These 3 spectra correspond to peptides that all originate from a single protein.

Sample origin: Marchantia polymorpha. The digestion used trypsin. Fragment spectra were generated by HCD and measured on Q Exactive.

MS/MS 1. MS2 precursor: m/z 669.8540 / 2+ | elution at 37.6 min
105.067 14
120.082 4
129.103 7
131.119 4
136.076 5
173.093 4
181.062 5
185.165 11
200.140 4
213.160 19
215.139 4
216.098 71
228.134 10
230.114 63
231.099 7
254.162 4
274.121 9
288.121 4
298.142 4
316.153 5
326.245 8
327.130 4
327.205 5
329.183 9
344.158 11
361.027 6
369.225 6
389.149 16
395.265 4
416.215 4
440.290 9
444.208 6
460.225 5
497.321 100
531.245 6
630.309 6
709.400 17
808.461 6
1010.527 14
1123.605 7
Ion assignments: 129.103 = y1-H2O, 216.098 = b2, 254.162 = internal-PR, 298.142 = internal-ISD-H2O, 316.153 = internal-ISD, 329.183 = b3, 416.215 = b4, 444.208 = internal-QISD, 497.321 = y4, 531.245 = b5, 630.309 = b6, 709.400 = y6, 808.461 = y7, 1010.527 = y9, 1123.605 = y10
Putative peptide: SQISDVPDPRPK 99%

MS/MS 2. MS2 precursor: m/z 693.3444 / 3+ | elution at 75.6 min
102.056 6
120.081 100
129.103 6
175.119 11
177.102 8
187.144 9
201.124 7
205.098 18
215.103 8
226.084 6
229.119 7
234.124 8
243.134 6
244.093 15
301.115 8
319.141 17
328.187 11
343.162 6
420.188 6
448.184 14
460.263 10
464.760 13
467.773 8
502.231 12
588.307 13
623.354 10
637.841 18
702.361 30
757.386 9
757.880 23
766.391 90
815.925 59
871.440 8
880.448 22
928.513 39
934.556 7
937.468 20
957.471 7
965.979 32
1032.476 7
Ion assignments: 102.056 = Imm-E, 120.081 = Imm-F, 175.119 = y1, 177.102 = a2, 201.124 = internal-EV-CO, 205.098 = b2, 226.084 = internal-NE-H2O, 229.119 = internal-EV, 244.093 = internal-NE, 301.115 = internal-GNE, 319.141 = b3, 343.162 = internal-NEV, 420.188 = a4, 448.184 = b4, 460.263 = y3, 588.307 = y10++, 637.841 = y11++, 702.361 = y12++, 757.386 = y13-H2O++, 757.880 = y13-NH3++, 766.391 = y13++, 815.925 = y14++, 871.440 = y15-H2O++, 880.448 = y15++, 937.468 = y16++, 957.471 = y17-NH3++, 965.979 = y17++
Putative peptide: FGNEVQEVLVETSADRER 99%

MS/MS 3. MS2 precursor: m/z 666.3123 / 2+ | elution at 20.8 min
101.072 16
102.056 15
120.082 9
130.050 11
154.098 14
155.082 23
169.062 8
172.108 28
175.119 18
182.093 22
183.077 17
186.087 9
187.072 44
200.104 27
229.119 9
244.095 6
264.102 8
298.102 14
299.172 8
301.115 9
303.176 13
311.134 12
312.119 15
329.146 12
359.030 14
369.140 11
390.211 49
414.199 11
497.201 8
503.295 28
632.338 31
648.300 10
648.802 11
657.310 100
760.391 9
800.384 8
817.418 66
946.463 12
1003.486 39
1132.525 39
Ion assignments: 101.072 = a1, 102.056 = Imm-E, 169.062 = internal-EG-H2O, 172.108 = a2, 175.119 = y1, 182.093 = b2-H2O, 183.077 = b2-NH3, 186.087 = internal-GQ, 187.072 = internal-EG, 200.104 = b2, 244.095 = internal-GEG, 303.176 = y2, 311.134 = b3-H2O, 312.119 = b3-NH3, 329.146 = b3, 369.140 = b4-NH3, 390.211 = y3, 497.201 = b5-H2O, 503.295 = y4, 632.338 = y5, 657.310 = parent-H2O++, 760.391 = y6, 800.384 = y7-NH3, 817.418 = y7, 946.463 = y8, 1003.486 = y9, 1132.525 = y10
Putative peptide: QAEGEGQELSQR 99%

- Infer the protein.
  S1 motif domain-containing protein (AXG93_4080s1040, A0A176VUZ3).

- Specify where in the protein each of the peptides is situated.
  SQISDVPDPRPK (390-401), QAEGEGQELSQR (802-813), FGNEVQEVLVETSADRER (952-969).

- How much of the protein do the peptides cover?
  They account for 42 of the protein's 982 residues (4%).